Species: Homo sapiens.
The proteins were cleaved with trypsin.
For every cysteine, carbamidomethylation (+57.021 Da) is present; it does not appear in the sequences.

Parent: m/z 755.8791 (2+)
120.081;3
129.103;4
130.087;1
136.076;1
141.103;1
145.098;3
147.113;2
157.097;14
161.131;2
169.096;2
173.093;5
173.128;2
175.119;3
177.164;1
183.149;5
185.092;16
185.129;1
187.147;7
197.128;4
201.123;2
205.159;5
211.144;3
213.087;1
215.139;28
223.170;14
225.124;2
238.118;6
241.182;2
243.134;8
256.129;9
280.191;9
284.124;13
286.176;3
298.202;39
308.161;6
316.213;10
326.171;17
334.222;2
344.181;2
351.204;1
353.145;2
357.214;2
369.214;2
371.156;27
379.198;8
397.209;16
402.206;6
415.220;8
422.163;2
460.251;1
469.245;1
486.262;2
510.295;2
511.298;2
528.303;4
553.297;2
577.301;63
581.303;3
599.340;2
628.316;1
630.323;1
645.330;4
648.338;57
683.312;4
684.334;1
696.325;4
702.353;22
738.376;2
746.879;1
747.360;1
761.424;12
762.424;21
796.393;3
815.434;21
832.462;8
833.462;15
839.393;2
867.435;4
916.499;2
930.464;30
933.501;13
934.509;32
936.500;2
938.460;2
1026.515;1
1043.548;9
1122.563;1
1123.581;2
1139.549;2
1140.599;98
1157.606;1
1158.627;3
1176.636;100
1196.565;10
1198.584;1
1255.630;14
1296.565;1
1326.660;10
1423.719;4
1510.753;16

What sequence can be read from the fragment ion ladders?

Precursor m/z 755.8791 at 2+ works out to 1509.744 Da neutral mass.

y fragments, read from the C-terminus, starting with one water and one proton (19.018):
y1 175.119: +156.101 = R
y(n) 460.251: +285.132 = a gap that could be E + R, or V + W
y(n) 645.330: +185.079 = a gap that could be A + N, or G + Q
y(n) 702.353: +57.023 = G
y(n) 815.434: +113.081 = L/I
y(n) 930.464: +115.030 = D
y(n) 1043.548: +113.084 = L/I
y(n) 1140.599: +97.051 = P
y(n) 1255.630: +115.031 = D
y(n) 1326.660: +71.030 = A
y(n) 1423.719: +97.059 = P
MH+ exceeds the last y ion by 87.03, corresponding to S

b ladder, starting at 1.007 for a proton, read from the N-terminus:
b2 185.092: +184.085 = a gap that could be P + S
b3 256.129: +71.037 = A
b4 371.156: +115.027 = D
b(n) 696.325: +325.169 = unidentified residues

So far the sequence reads SPADPLDLG<gap 185.079><gap 285.132>R, with masses in place of the unread parts. I and L are not distinguished.

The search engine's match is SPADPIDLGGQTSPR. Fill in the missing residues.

185.079 = GQ (calculated 185.080)
285.132 = TSP (calculated 285.132)
Calculated mass 1509.742 Da; observed 1509.744 Da.

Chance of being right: 99%
Annotation: 175.12 = y1, 460.25 = y4, 645.33 = y6, 702.35 = y7, 815.43 = y8, 930.46 = y9, 1043.55 = y10, 1140.60 = y11, 1255.63 = y12, 628.32 = y12++, 1326.66 = y13, 1423.72 = y14, 185.09 = b2, 256.13 = b3, 371.16 = b4, 696.33 = b7, 1026.52 = y10-NH3, 1123.58 = y11-NH3, 238.12 = b3-H2O, 353.15 = b4-H2O, 157.10 = a2, 746.88 = precursor-H2O++, 747.36 = precursor-NH3++, 1510.75 = precursor, 284.12 = PAD internal, 326.17 = DPI internal, 397.21 = ADPI internal, 553.30 = PIDLGG internal